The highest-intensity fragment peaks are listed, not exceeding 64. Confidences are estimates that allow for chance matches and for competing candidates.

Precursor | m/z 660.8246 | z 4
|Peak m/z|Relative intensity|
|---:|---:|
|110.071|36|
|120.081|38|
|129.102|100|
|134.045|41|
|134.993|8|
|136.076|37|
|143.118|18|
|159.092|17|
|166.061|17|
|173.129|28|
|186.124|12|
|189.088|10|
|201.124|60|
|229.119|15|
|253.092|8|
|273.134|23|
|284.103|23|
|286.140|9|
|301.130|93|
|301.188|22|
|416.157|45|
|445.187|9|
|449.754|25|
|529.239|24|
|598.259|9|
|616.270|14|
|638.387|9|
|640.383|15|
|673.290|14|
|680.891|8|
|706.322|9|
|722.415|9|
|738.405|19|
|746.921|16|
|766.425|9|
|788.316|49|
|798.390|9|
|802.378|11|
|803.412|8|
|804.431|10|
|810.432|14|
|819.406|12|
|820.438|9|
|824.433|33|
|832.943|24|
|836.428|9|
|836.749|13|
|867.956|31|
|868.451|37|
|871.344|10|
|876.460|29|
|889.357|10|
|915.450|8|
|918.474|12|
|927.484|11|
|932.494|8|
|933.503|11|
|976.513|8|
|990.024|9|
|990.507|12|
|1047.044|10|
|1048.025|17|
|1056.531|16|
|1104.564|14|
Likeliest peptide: YHDISGDTSGDYRKILLKICGGND
Certainty: 0.99
Chemical formula: C113H178N32O39S; Monoisotopic mass: 2639.2650 Da; Precursor error: +1.6 ppm; Share of listed intensity explained: 66%; Backbone bonds with an ion: 15 of 23; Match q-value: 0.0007; Protein: Annexin A11 (ANXA11, P50995); Residues: 482-505; Protein's organism: Homo sapiens; Order not fixed by the main ion series: Y1-H2, Y12-I15, K18-G22
Interpreted peaks:
110.071 → immonium H
134.045 → y1
136.076 → immonium Y
173.129 → internal IS-CO
189.088 → internal TS
201.124 → internal IS
229.119 → internal DI
253.092 → internal HD
273.134 → a2
301.130 → b2
416.157 → b3
445.187 → b8++
529.239 → b4
598.259 → b5-H2O
616.270 → b5
673.290 → b6
706.322 → y7
738.405 → y13-NH3++
746.921 → y13++
788.316 → b7
798.390 → b22+++
802.378 → y8-NH3
804.431 → y14++
819.406 → y8
824.433 → y15-NH3++
832.943 → y15++
836.428 → b23+++
867.956 → y16-NH3++
868.451 → y16-NH3++ iso1
871.344 → b8-H2O
876.460 → y16++
889.357 → b8
915.450 → y9-NH3
918.474 → y17-NH3++
932.494 → y9
1048.025 → y20-NH3++
1056.531 → y20++
1104.564 → y21-NH3++

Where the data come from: The study covers Escherichia coli and Homo sapiens. Sample details: strain: A549; material: cells. Protease: none. Measured on Orbitrap Exploris 480 (HCD).